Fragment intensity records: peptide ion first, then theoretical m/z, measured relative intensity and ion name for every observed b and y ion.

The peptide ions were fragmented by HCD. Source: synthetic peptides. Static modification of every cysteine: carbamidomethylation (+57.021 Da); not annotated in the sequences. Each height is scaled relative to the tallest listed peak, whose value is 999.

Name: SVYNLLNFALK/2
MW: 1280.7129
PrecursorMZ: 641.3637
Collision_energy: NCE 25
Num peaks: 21
147.113 124 y1
187.108 502 b2
260.197 175 y2
331.234 126 y3
350.171 134 b3
464.214 108 b4
466.782 10 y8 2+
478.302 109 y4
548.313 663 y9 2+
577.298 165 b5
592.345 429 y5
597.848 11 y10 2+
690.382 39 b6
705.429 854 y6
804.425 26 b7
818.513 467 y7
932.556 606 y8
951.493 33 b8
1022.531 44 b9
1095.620 999 y9
1135.615 12 b10

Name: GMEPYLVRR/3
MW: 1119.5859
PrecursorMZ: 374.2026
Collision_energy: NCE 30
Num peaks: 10
175.119 403 y1
189.069 109 b2
272.190 48 y4 2+
331.220 11 y2
353.722 111 y5 2+
402.248 999 y6 2+
430.288 30 y3
466.769 305 y7 2+
543.373 57 y4
706.436 60 y5

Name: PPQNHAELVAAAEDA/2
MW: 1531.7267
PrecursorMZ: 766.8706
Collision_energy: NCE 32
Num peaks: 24
205.082 141 y2
334.124 51 y3
387.680 358 b7 2+
405.162 24 y4
437.214 28 b4
444.222 999 b8 2+
476.199 23 y5
493.756 633 b9 2+
529.275 865 b10 2+
547.236 16 y6
564.793 266 b11 2+
574.273 53 b5
600.312 37 b12 2+
645.310 65 b6
646.304 17 y7
722.347 16 b14 2+
774.353 165 b7
887.437 240 b8
888.431 54 y9
986.505 211 b9
1057.542 152 b10
1128.580 110 b11
1199.617 58 b12
1328.659 13 b13

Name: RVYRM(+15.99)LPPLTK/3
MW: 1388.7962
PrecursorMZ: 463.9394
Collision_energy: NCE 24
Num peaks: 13
147.113 386 y1
248.160 329 y2
288.174 38 b4 2+
361.692 36 b5 2+
418.234 157 b6 2+
419.240 30 b3
466.760 50 b7 2+
515.287 37 b8 2+
555.350 110 y5
571.829 999 b9 2+
617.355 29 y10 2+
622.353 968 b10 2+
668.434 23 y6

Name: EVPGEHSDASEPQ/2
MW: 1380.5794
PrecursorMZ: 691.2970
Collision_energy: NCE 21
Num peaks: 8
229.118 64 b2
244.129 999 y2
373.172 29 y3
577.241 558 y11 2+
618.262 73 b12 2+
851.353 23 b8
1138.465 772 b11
1153.476 115 y11

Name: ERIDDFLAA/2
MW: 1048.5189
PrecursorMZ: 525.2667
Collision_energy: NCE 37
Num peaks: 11
161.092 351 y2
274.176 6 y3
286.151 23 b2
315.148 8 b5 2+
388.682 3 b6 2+
399.235 9 b3
514.262 96 b4
629.289 999 b5
776.357 960 b6
889.441 309 b7
960.479 23 b8

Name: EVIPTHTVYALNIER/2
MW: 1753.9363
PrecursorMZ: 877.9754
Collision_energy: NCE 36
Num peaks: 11
175.119 395 y1
229.118 652 b2
608.328 123 y10 2+
644.373 125 y5
715.410 229 y6
878.473 944 y7
977.541 634 y8
1078.589 999 y9
1215.648 289 y10
1316.696 133 y11
1413.749 762 y12

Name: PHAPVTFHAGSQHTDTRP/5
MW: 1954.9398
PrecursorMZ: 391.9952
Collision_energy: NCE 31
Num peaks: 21
116.071 50 y1
202.108 14 b4 2+
235.119 999 b2
306.156 391 b3
363.680 100 y6 2+
373.219 655 y3
402.859 196 y11 3+
451.881 24 y12 3+
471.225 33 y8 2+
485.564 33 y13 3+
488.246 115 y4
499.736 73 y9 2+
502.277 17 b5
535.255 179 y10 2+
589.294 258 y5
603.784 126 y11 2+
677.318 12 y12 2+
726.353 118 y6
854.411 15 y7
998.465 66 y9
1069.502 46 y10

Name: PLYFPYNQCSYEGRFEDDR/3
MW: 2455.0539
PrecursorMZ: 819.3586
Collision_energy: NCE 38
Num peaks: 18
175.119 574 y1
211.144 999 b2
290.146 775 y2
374.207 324 b3
405.173 72 y3
447.707 21 y7 2+
521.276 38 b4
534.215 36 y4
637.276 19 y10 2+
681.284 61 y5
717.291 22 y11 2+
781.320 23 y12 2+
838.342 70 y13 2+
894.406 22 y7
919.874 43 y14 2+
968.400 319 y15 2+
1041.934 56 y16 2+
1123.466 63 y17 2+

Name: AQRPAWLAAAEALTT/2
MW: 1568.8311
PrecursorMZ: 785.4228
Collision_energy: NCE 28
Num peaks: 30
120.066 30 y1
200.103 21 b2
221.113 324 y2
334.197 46 y3
356.204 100 b3
405.234 18 y4
412.232 27 b7 2+
447.751 166 b8 2+
453.257 3 b4
483.269 452 b9 2+
518.788 556 b10 2+
524.294 32 b5
534.277 21 y5
583.309 999 b11 2+
618.828 772 b12 2+
675.370 130 b13 2+
676.351 8 y7
710.373 72 b6
725.894 285 b14 2+
747.388 5 y8
823.457 97 b7
860.472 4 y9
894.494 136 b8
965.532 168 b9
1036.569 115 b10
1165.611 149 b11
1214.642 4 y12
1236.648 244 b12
1349.732 179 b13
1370.743 5 y13

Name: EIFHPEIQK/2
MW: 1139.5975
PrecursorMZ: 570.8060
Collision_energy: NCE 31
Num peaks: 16
147.113 278 y1
243.134 225 b2
275.171 102 y2
376.208 193 y6 2+
388.255 119 y3
449.743 157 y7 2+
506.285 48 y8 2+
517.298 29 y4
527.261 233 b4
614.351 999 y5
624.314 68 b5
751.410 216 y6
753.357 118 b6
866.441 150 b7
898.478 222 y7
994.499 147 b8